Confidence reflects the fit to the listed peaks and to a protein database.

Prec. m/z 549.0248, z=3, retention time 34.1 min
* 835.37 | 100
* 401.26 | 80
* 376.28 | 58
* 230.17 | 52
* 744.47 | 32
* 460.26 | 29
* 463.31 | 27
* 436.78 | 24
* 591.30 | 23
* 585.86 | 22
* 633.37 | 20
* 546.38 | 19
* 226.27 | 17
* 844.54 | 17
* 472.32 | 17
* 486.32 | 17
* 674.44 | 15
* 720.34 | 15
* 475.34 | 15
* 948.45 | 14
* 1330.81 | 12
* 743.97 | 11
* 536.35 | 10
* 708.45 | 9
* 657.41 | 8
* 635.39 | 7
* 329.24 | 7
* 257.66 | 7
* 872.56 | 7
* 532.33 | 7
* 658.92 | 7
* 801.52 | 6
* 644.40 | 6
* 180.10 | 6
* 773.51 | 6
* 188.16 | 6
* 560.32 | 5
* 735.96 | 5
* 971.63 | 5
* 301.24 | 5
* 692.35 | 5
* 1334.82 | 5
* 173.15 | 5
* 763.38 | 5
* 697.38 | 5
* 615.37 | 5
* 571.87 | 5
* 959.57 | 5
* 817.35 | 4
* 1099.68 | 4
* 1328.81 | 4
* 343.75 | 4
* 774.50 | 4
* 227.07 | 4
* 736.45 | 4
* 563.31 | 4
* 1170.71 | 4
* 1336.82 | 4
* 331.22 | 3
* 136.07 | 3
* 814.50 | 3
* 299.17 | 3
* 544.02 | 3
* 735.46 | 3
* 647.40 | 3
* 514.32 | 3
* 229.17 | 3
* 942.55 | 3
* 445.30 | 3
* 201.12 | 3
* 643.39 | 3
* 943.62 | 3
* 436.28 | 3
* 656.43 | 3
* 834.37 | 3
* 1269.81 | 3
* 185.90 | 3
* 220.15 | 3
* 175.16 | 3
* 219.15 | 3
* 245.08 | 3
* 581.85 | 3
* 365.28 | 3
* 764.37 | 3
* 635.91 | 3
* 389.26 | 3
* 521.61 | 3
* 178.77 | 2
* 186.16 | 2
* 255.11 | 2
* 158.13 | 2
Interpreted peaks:
mz,ion
376.28,y1
475.34,y2
546.38,y3
674.44,y4
773.51,y5
844.54,y6
959.57,y7
658.92,y8(2+)
329.24,b1
343.75,b2(2+)
801.52,b3
401.26,b3(2+)
872.56,b4
436.78,b4(2+)
971.63,b5
486.32,b5(2+)
1099.68,b6
1170.71,b7
585.86,b7(2+)
1269.81,b8
635.39,b8(2+)
656.43,y4-18
657.41,y4-17
942.55,y7-17
301.24,a1
299.17,AVQ internal
230.17,whole tag
Best candidate: [TMT6plex]-VK[TMT6plex]DAVQAVK[TMT6plex] (near certain)
Formula: C66[13C]12H136N15[15N]3O19
Calculated monoisotopic mass: 1644.0543 Da
Explained intensity: 43%
Bonds covered: 8 of 8
Observed mass: 1644.053 Da

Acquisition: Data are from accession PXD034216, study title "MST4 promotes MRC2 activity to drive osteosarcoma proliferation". Source organism: Homo sapiens. Recorded for this sample: strain: SaOS-2; material: osteosarcoma cells; tmt mix: MST4 overexpression and empty vector control, three replicates each. The proteins underwent trypsin digestion. Data were collected with HCD fragmentation on Orbitrap Fusion.